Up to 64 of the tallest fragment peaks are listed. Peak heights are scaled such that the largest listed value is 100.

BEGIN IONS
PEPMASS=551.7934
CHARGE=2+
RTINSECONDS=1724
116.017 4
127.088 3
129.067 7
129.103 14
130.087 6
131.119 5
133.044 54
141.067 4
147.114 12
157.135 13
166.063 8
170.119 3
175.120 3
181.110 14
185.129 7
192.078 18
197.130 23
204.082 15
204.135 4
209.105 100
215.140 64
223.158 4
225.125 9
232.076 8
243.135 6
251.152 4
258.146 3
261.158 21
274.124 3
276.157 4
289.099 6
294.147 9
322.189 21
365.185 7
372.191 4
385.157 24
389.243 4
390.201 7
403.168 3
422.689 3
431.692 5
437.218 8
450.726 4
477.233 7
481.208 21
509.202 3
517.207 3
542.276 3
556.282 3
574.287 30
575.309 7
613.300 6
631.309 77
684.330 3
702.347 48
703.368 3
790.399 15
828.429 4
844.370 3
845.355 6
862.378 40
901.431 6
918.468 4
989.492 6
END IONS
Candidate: LAQSQGEIEK
Confidence in the match: good, 90%
Alternative assignments: -
Modified residues: none; Elemental formula: C46H79N13O18; Calculated monoisotopic mass: 1101.5666 Da; Share of listed intensity explained: 13%; Bond coverage: 8 of 9; Protein match: Valine--tRNA ligase (A0A8R1WFH8); Location: 1018-1027; Neutral mass: 1101.572 Da; Residues whose order the peaks leave open: G6-E7
Peaks accounted for: 147.114 (y1), 276.157 (y2), 389.243 (y3), 575.309 (y5), 703.368 (y6), 790.399 (y7), 918.468 (y8), 989.492 (y9), 185.129 (b2), 129.103 (y1-H2O), 130.087 (y1-NH3), 258.146 (y2-H2O), 901.431 (y8-NH3), 450.726 (y8-H2O++), 157.135 (a2)
Likely also present: EIC(cam)AGPSEGGK [z=2] - 204.135 (y2), 243.135 (b2), 261.158 (y3), 390.201 (y4), 403.168 (b3), 477.233 (y5), 574.287 (y6), 631.309 (y7), 702.347 (y8), 862.378 (y9)

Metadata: The analysed material came from Bombyx mori. Recorded for this sample: material: whole animal; time: egg, freshly laid (white); stage: egg. Proteins were digested with trypsin. The mass spectrometer used was Orbitrap Exploris 480, with HCD as the fragmentation method.